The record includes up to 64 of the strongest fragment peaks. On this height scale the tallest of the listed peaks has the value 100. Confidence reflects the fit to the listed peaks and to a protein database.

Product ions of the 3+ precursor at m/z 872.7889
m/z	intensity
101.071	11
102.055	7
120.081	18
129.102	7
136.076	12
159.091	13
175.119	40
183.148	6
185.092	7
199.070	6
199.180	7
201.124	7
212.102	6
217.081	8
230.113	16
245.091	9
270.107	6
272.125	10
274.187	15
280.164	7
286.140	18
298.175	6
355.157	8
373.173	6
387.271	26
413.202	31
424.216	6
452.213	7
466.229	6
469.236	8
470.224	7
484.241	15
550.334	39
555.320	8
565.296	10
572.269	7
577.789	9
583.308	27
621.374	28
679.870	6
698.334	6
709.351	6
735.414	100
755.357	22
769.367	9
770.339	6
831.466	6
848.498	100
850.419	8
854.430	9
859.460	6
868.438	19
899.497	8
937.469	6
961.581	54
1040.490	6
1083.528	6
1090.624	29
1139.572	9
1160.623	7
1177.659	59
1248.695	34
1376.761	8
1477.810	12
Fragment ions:
* 175.119 = y1 +R
* 274.187 = y2 +V
* 387.271 = y3 +L
* 550.334 = y4 +Y
* 621.374 = y5 +A
* 735.414 = y6 +N
* 848.498 = y7 +L
* 961.581 = y8 +I
* 1090.624 = y9 +E
* 1177.659 = y10 +S
* 1248.695 = y11 +A
* 1376.761 = y12 +Q
* 1477.810 = y13 +T
* 286.140 = b3 +GDL
* 470.224 = b5 +PS
* 583.308 = b6 +L
* 698.334 = b7 +D
* 769.367 = b8 +A
* 868.438 = b9 +V
* 1040.490 = b11 +GD
* 831.466 = y7-NH3
* 1160.623 = y10-NH3
* 679.870 = y12-H2O++
* 452.213 = b5-H2O
* 565.296 = b6-H2O
* 185.092 = int PS
* 199.070 = int SE-H2O
* 201.124 = int SL
* 212.102 = int TQ-H2O
* 217.081 = int SE
* 230.113 = int TQ
* 272.125 = int VGD
* 280.164 = int LPS-H2O
* 298.175 = int LPS
* 373.173 = int GDVT
* 413.202 = int DLPS
* 484.241 = int PSLDA
* 101.071 = immonium Q
* 102.055 = immonium E
* 136.076 = immonium Y
Proposed peptide: GDLPSLDAVGDVTQASEILNAYLVR 99%
Mods: none | Elemental formula: C114H186N30O40 | Theoretical neutral mass: 2615.3443 Da | Matched intensity: 80% | Protein match: Uroplakin-3a (Upk3a, Q9JKX8) | Taxon: Mus musculus | Precursor neutral mass: 2615.345 Da

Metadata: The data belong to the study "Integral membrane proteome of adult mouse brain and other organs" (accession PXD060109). Derived from Mus musculus. Conditions of this sample: genotype: wild type; material: bladder; extract: integral membrane fraction (carbonate-extracted); time: adult. Digestion: trypsin.